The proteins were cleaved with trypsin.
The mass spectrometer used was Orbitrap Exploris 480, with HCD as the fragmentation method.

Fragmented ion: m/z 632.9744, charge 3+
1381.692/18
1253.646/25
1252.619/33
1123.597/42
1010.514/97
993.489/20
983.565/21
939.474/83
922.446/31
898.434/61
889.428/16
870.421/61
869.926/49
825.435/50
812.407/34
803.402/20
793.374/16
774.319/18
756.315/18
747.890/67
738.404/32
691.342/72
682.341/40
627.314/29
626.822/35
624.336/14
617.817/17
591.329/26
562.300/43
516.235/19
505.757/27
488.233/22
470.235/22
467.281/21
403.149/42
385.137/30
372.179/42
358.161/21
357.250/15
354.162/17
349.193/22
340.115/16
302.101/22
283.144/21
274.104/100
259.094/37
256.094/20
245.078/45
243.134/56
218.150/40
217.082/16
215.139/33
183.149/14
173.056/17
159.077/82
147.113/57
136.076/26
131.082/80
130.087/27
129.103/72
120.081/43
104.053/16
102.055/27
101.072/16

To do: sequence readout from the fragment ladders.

The precursor m/z of 632.9744 at charge 3+ translates to a neutral mass of 1895.901 Da.

Reading from the C-terminal end, the y series starts at water plus a proton (19.018):
y1 147.113: +128.095 = K
y2 218.150: +71.037 = A
y3 349.193: +131.043 = M
y5 591.329: +242.136 = maybe E + L/I, or K + N; order not shown
y6 738.404: +147.075 = F
y7 825.435: +87.031 = S
y8 939.474: +114.039 = N
y9 1010.514: +71.040 = A
y10 1123.597: +113.083 = L/I
y12 1381.692: +258.095 = maybe E + E
What is left from the last y ion to MH+: 515.22 = a gap, not read here

b series, read from the N-terminus, starting from a proton (1.007):
b2 159.077: +158.070 = maybe A + S, or G + T; order not shown
b3 274.104: +115.027 = D
b4 403.149: +129.045 = E
b5 516.235: +113.086 = L/I
b7 774.319: +258.084 = maybe E + E

Sequence with mass gaps: (158.070 Da)DEL(258.084 Da)LANSF(242.136 Da)MAK. Read L as L or I.

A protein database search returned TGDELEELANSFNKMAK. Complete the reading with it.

158.070: TG, 158.069 by calculation
258.084: EE, 258.085 by calculation
242.136: NK, 242.138 by calculation
The peptide's calculated mass is 1895.893 Da.

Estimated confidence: 99%
Marked peaks:
b(3): 274.104
y(9): 1010.514
y(8): 939.474
b(2): 159.077
a(2): 131.082
y(12) 2+: 691.342
y(1)-H2O: 129.103
y(13) 2+: 747.890
y(16) 2+: 898.434
y(15) 2+ isotope: 870.421
y(1): 147.113
internal EL: 243.134
y(7): 825.435
y(15) 2+: 869.926
internal DE: 245.078
y(10) 2+: 562.300
F immonium: 120.081
b(4): 403.149
y(10): 1123.597
internal ELE: 372.179
y(12)-H2O 2+: 682.341
y(2): 218.150
internal EE: 259.094
y(11) 2+: 626.822
y(14) 2+: 812.407
y(11): 1252.619
internal EL-CO: 215.139
y(6): 738.404
y(8)-NH3: 922.446
b(4)-H2O: 385.137
y(9) 2+: 505.757
E immonium: 102.055
y(1)-NH3: 130.087
y(5): 591.329
a(5): 488.233
internal GDE: 302.101
y(8) 2+: 470.235
y(3): 349.193
internal DEL: 358.161
b(3)-H2O: 256.094
y(14)-H2O 2+: 803.402
y(9)-NH3: 993.489
b(5): 516.235
b(7): 774.319
b(7)-H2O: 756.315
y(12): 1381.692
internal GD: 173.056
y(11)-H2O 2+: 617.817
y(16)-H2O 2+: 889.428
internal DE-CO: 217.082
M immonium: 104.053